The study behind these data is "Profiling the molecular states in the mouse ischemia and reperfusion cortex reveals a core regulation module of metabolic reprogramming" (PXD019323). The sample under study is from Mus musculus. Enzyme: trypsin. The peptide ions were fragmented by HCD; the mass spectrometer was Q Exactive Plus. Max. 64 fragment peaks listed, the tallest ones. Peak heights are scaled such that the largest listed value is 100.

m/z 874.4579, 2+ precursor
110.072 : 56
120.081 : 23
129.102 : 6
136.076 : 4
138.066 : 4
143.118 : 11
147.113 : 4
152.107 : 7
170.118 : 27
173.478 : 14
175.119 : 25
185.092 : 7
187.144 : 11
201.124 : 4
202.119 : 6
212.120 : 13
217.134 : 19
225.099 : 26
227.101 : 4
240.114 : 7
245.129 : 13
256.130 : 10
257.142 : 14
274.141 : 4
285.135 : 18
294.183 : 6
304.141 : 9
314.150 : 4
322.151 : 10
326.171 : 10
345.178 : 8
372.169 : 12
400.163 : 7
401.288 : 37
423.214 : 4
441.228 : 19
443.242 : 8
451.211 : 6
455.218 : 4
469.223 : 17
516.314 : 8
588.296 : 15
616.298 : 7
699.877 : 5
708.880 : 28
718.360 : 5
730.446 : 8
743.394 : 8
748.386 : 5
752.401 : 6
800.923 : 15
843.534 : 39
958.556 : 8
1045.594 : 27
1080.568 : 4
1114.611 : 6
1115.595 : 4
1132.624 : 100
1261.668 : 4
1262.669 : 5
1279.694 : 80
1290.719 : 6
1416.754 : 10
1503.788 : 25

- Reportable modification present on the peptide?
  Yes. To report: hydroxyisobutyrylation on K10.

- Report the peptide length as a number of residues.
  Peptide length = 14 residues.

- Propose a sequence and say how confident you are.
    FPSHFSSDLK(hib)DLLR [90%]

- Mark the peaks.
  1132.624 is y9 | 1279.694 is y10 | 110.072 is imm H | 843.534 is y6 | 401.288 is y3 | 708.880 is y11^2 | 1045.594 is y8 | 225.099 is internal SH | 175.119 is y1 | 1503.788 is y12 | 120.081 is imm F | 217.134 is a2 | 441.228 is a4 | 285.135 is internal HF | 469.223 is b4 | 800.923 is y13^2 | 257.142 is internal HF-28 | 245.129 is b2 | 372.169 is internal SHF | 1416.754 is y11 | 322.151 is internal PSH | 304.141 is internal PSH-18 | 743.394 is y12-18^2 | 730.446 is y5 | 516.314 is y4 | 958.556 is y7 | 185.092 is internal PS | 1114.611 is y9-18 | 451.211 is b4-18 | 752.401 is y12^2 | 699.877 is y11-18^2 | 1262.669 is y10-17 | 1115.595 is y9-17 | 314.150 is b3-18

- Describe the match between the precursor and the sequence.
  Theoretical m/z = 874.4543, thus error = +4.1 ppm.

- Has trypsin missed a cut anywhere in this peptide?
  None.

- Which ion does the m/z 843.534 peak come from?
  The peak at m/z 843.534 is y6: the last 6 residues (LKDLLR), charge 1+.